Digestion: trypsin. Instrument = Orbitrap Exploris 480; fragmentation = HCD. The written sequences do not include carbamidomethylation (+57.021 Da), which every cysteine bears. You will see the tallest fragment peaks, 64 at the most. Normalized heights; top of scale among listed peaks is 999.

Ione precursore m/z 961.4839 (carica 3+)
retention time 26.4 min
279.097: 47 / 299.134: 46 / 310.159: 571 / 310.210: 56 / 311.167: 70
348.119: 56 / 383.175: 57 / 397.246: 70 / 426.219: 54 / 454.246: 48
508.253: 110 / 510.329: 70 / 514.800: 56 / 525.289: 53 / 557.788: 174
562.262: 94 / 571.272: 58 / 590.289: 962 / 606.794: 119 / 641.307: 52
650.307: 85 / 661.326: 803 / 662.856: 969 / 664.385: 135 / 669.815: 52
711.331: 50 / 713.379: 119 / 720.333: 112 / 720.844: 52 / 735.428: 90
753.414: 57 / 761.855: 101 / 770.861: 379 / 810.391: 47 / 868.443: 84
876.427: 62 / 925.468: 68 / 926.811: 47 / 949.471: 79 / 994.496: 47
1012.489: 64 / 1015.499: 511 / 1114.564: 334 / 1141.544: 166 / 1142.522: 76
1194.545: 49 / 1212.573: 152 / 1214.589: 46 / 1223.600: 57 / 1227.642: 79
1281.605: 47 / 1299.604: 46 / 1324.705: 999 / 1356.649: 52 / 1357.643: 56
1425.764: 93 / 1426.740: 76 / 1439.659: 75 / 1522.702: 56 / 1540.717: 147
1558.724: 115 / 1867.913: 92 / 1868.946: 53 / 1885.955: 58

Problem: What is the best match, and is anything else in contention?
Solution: LPSVLNEDGSEASGTTPIVK(+226.08)APSSSGR (90%)

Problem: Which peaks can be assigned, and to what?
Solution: y11 (1324.705) | y11++ (662.856) | y6 (590.289) | y7 (661.326) | y8 (1015.499) | y9 (1114.564) | y9++ (557.788) | b11 (1141.544) | b12 (1212.573) | b16-H2O (1540.717) | internal PIVK(+226.08) (664.385) | y12++ (713.379) | b16 (1558.724) | y8++ (508.253) | y12 (1425.764) | b19 (1867.913) | b8 (868.443) | y10 (1227.642) | b15-H2O (1439.659) | b5 (510.329) | b4 (397.246) | b9 (925.468) | b10 (1012.489) | b7 (753.414) | internal PIV (310.210) | internal K(+226.08)A (426.219) | internal VK(+226.08)A (525.289) | internal VK(+226.08) (454.246) | b13-H2O (1281.605) | b13 (1299.604)

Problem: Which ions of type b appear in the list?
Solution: b4, b5, b7, b8, b9, b10, b11, b12, b13, b16 and b19.

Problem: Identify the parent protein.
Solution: Glycosyltransferase subfamily 4-like N-terminal domain-containing protein (Q6RW50), residues 584 to 610.

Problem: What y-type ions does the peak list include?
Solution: y6, y7, y8, y9, y10, y11 and y12.